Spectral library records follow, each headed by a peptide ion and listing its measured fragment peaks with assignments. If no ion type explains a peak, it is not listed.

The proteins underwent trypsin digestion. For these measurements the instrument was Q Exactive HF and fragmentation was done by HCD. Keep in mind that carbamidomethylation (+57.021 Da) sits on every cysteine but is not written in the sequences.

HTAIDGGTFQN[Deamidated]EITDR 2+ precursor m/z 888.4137
101.072: 8.39 <Imm-Q>
110.072: 98.97 <Imm-H>
175.119: 36.25 <y1>
211.119: 12.72 <a2>
221.103: 7.85 <b2-18>
239.114: 100.00 <b2>
292.140: 8.01 <b3-18>
310.151: 18.44 <b3>
391.194: 7.05 <y3>
423.233: 11.74 <b4>
504.277: 11.51 <y4>
520.251: 8.76 <b5-18>
538.262: 14.83 <b5>
633.319: 69.48 <y5>
748.351: 16.85 <y6>
879.410: 31.64 <precursor-18(2+)>
1143.500: 7.05 <b11>
1238.563: 33.86 <y11>
1353.591: 23.36 <y12>
1466.669: 11.68 <y13>
1537.719: 20.69 <y14>
1638.752: 7.13 <y15>
Estimated confidence: 99%

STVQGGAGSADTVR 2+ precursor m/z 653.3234
161.092: 7.63 <a2>
171.075: 8.01 <b2-18>
175.119: 18.02 <y1>
189.087: 21.91 <b2>
228.134: 21.65 <int(VQ)>
270.145: 33.97 <b3-18>
375.233: 30.35 <y3>
500.743: 24.71 <y11-18(2+)>
561.297: 8.99 <y5>
648.324: 9.10 <y6>
705.352: 33.21 <y7>
833.408: 32.50 <y9>
890.432: 100.00 <y10>
1001.458: 21.29 <y11-17>
1018.491: 30.04 <y11>
Estimated confidence: 99%

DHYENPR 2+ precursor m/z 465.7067
110.071: 100.00 <Imm-H>
112.087: 9.97 <Imm-R-17>
136.075: 15.15 <Imm-Y>
158.092: 7.81 <y1-17>
175.119: 42.90 <y1>
225.097: 29.57 <a2>
235.082: 14.20 <b2-18>
253.092: 67.72 <b2>
255.144: 18.48 <y2-17>
272.171: 19.65 <y2>
273.133: 6.00 <int(HY-28)>
301.127: 6.08 <int(HY)>
369.186: 7.29 <y3-17>
386.211: 11.28 <y3>
408.190: 19.54 <y6(2+)>
416.154: 5.83 <b3>
456.701: 7.25 <precursor-18(2+)>
515.253: 24.94 <y4>
678.320: 79.79 <y5>
Estimated confidence: 99%